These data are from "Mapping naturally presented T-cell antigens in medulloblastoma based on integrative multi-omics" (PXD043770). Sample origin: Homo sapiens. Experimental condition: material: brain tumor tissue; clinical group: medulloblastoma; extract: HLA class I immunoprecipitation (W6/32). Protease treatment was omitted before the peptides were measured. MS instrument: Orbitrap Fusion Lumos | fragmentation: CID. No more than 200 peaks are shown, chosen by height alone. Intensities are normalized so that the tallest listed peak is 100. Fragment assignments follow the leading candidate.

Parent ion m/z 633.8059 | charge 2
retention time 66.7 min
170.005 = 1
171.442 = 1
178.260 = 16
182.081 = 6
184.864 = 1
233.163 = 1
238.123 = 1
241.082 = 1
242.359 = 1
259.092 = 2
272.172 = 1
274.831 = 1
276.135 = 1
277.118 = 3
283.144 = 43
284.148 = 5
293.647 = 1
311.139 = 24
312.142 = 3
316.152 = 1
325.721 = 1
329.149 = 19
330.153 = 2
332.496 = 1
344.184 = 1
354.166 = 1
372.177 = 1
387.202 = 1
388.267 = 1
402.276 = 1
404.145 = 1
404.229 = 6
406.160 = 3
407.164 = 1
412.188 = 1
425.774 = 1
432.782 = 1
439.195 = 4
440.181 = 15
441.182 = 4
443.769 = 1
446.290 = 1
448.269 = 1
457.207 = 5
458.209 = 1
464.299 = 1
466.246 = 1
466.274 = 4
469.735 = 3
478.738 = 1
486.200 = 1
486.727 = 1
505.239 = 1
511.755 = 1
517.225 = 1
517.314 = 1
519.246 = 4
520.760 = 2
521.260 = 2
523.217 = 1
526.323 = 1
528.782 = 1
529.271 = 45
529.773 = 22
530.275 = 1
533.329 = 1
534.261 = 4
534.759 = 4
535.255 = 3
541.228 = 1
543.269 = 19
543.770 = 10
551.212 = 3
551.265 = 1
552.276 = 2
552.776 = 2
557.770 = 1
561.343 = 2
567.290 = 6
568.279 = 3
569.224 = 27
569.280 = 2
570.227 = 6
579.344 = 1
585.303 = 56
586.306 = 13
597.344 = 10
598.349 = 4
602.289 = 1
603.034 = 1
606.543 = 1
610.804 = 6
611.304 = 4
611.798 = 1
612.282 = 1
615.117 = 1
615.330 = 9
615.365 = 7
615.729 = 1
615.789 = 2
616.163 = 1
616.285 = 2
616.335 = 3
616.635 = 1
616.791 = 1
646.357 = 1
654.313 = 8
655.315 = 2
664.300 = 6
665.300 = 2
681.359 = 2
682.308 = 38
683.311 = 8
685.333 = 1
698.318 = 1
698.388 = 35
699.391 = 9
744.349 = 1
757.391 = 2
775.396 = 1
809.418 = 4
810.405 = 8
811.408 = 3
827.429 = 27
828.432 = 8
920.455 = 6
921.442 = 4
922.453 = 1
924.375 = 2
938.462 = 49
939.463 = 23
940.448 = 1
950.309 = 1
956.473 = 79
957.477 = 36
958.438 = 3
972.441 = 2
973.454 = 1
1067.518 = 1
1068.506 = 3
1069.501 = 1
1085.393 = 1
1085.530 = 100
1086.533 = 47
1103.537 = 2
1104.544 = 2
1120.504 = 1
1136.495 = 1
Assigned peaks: 182.081 = y1 +Y; 329.149 = y2 +F; 457.207 = y3 +Q; 585.303 = y4 +K; 698.388 = y5 +I; 827.429 = y6 +E; 956.473 = y7 +E; 478.738 = y7^2; 1103.537 = y8 +F; 552.276 = y8^2; 311.139 = b2 +YF; 440.181 = b3 +E; 569.224 = b4 +E; 682.308 = b5 +I; 810.405 = b6 +K; 938.462 = b7 +Q; 469.735 = b7^2; 1085.530 = b8 +F; 543.269 = b8^2; 439.195 = y3-H2O; 567.290 = y4-H2O; 568.279 = y4-NH3; 681.359 = y5-NH3; 809.418 = y6-H2O; 551.212 = b4-H2O; 664.300 = b5-H2O; 920.455 = b7-H2O; 921.442 = b7-NH3; 1067.518 = b8-H2O; 1068.506 = b8-NH3; 534.261 = b8-H2O^2; 534.759 = b8-NH3^2; 283.144 = a2; 412.188 = a3; 541.228 = a4; 654.313 = a5; 241.082 = internal EE-H2O; 259.092 = internal EE; 276.135 = internal QF; 277.118 = internal FE; 354.166 = internal EEI-H2O; 372.177 = internal EEI; 404.229 = internal KQF; 406.160 = internal FEE; 517.314 = internal IKQF; 519.246 = internal FEEI; 284.148 = a2+i; 312.142 = b2+i; 330.153 = y2+i; 407.164 = internal FEE+i; 441.182 = b3+i; 458.209 = y3+i; 543.770 = b8^2+i; 552.776 = y8^2+i; 569.280 = y4-NH3+i; 570.227 = b4+i; 586.306 = y4+i; 655.315 = a5+i; 665.300 = b5-H2O+i; 683.311 = b5+i; 699.391 = y5+i; 811.408 = b6+i; 828.432 = y6+i; 922.453 = b7-NH3+i; 939.463 = b7+i; 957.477 = y7+i; 1069.501 = b8-NH3+i; 1086.533 = b8+i; 1104.544 = y8+i
Leading candidate: YFEEIKQFY
ID confidence: 99%
Modifications: none; Mass error: +0.3 ppm; Explained intensity: 81%; Backbone bonds with an ion: 8 of 8; Neutral mass: 1265.597 Da